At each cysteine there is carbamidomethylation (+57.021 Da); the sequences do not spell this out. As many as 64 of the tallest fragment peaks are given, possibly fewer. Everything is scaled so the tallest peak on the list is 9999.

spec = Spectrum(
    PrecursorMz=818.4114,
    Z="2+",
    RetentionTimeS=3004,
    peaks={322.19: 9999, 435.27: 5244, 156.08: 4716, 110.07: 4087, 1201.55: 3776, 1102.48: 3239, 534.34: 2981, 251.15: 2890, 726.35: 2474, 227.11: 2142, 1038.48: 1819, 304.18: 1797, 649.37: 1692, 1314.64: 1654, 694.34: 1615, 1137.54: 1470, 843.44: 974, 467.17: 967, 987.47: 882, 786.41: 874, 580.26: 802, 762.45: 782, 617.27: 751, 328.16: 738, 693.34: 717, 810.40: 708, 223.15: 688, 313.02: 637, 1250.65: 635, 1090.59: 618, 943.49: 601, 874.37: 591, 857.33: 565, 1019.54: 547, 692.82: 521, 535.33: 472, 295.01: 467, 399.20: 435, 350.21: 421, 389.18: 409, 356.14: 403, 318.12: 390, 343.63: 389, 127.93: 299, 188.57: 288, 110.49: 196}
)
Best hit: ALHLVDIQEAM(ox)ATAH
P(correct): 99%
Other candidates: none in contention
Mods: oxidation on M11; Molecular formula: C70H114N20O23S; Calculated mass: 1634.8086 Da; Matched intensity: 85%; Protein match: Tripartite motif-containing protein 44 (TRIM44, Q96DX7); Protein positions: 277-291; Neutral mass: 1634.808 Da; Stretches of unproven order: A1-L2, Q8-E9
Annotated peaks: 110.07 (Imm-H), 156.08 (y1), 223.15 (LH-CO internal), 227.11 (y2), 251.15 (LH internal), 304.18 (b3-H2O), 322.19 (b3), 328.16 (y3), 399.20 (y4), 435.27 (b4), 534.34 (b5), 617.27 (y6), 649.37 (b6), 694.34 (y13-CH4SO++), 726.35 (y13++), 762.45 (b7), 786.41 (parent-CH4SO++), 857.33 (y8-NH3), 874.37 (y8), 987.47 (y9), 1019.54 (b9), 1038.48 (y10-CH4SO), 1090.59 (b10), 1102.48 (y10), 1137.54 (y11-CH4SO), 1201.55 (y11), 1314.64 (y12)

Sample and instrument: Biological source: Homo sapiens. The peptide ions were fragmented by HCD.